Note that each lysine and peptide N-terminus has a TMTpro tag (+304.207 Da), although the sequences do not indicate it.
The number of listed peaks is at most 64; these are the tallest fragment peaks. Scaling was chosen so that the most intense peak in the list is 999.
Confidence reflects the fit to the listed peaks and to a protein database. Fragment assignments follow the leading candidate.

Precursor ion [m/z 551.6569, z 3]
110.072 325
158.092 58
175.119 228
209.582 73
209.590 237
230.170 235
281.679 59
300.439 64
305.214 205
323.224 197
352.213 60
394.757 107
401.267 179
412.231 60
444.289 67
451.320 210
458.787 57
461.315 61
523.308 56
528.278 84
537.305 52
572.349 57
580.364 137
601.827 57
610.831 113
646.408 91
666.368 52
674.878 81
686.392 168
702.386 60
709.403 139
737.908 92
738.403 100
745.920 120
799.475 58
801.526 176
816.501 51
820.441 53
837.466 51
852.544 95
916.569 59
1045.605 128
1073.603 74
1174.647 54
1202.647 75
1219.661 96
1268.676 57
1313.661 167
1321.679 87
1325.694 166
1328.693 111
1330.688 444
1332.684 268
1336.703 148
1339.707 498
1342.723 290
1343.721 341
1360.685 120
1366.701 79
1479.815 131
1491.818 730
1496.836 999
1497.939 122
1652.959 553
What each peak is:
precursor	1652.959
y_1	451.320
tag ion	305.214
b_3-NH3	686.392
y_3	709.403
y_2	580.364
a_6	1045.605
b_7	1202.647
b_6	1073.603
b_1	461.315
b_3^2	352.213
y_2-H2O^2	281.679
b_4-NH3	799.475
b_7^2	601.827
b_2-NH3	572.349
y_7-H2O	1174.647
y_4-NH3	820.441
b_6^2	537.305
y_4	837.466
b_4	816.501
ID: RQNLQEEK
ID confidence: 0.90
Mods: only the fixed ones | Elemental formula: C58[13C]14H123N17[15N]4O22 | Precursor error: -0.8 ppm | Explained intensity: 23% | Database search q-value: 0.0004 | From protein: FAS-associated factor 2 (FAF2, Q96CS3) | Organism: Homo sapiens | Order not fixed by the main ion series: Q2-N3

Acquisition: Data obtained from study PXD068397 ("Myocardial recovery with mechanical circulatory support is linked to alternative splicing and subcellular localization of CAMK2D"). The sample was sourced from Homo sapiens. Protein cleavage by trypsin. Acquisition was done on Q Exactive HF-X. Fragments with a clear isotope pattern were recalculated as singly charged ions.